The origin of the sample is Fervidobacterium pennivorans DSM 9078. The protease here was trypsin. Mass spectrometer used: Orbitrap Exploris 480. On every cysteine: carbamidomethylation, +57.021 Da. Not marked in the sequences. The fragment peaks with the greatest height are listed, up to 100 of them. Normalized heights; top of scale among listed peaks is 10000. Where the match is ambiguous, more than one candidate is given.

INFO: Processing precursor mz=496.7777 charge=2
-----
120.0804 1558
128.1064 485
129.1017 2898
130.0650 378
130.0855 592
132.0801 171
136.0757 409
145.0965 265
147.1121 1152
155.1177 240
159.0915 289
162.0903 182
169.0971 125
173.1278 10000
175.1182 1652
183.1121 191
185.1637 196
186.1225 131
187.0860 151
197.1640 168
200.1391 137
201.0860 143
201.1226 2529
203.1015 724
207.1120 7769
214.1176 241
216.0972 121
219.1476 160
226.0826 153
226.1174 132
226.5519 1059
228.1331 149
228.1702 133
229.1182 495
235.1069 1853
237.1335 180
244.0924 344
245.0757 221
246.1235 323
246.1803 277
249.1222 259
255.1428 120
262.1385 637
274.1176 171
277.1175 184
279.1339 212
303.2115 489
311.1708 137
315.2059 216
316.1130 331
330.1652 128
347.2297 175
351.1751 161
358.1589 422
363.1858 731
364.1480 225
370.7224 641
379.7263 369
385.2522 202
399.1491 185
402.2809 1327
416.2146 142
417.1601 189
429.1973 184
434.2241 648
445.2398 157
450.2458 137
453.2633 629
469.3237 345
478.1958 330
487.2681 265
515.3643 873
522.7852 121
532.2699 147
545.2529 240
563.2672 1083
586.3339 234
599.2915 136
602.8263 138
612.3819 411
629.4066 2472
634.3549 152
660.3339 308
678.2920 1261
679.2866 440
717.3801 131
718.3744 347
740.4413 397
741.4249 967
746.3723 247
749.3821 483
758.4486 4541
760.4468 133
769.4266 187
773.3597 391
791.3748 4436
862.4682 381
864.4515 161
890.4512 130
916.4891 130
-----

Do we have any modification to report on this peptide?
None to report.

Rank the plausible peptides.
{"SFENIVKR": "firm, 99%"}

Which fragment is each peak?
m/z 175.12: y1
m/z 303.21: y2
m/z 402.28: y3
m/z 515.36: y4
m/z 629.41: y5
m/z 315.21: y5^2
m/z 758.45: y6
m/z 379.73: y6^2
m/z 453.26: y7^2
m/z 235.11: b2
m/z 364.15: b3
m/z 478.20: b4
m/z 385.25: y3-17
m/z 612.38: y5-17
m/z 740.44: y6-18
m/z 741.42: y6-17
m/z 370.72: y6-18^2
m/z 207.11: a2
m/z 120.08: immonium F
Likely co-fragmented peptide: TVLDEATDK (2+, m/z 496.25): y1 147.11, b2 201.12, y2 262.14, y3 363.19, y4 434.22, y5 563.27, y6 678.29, y7 791.37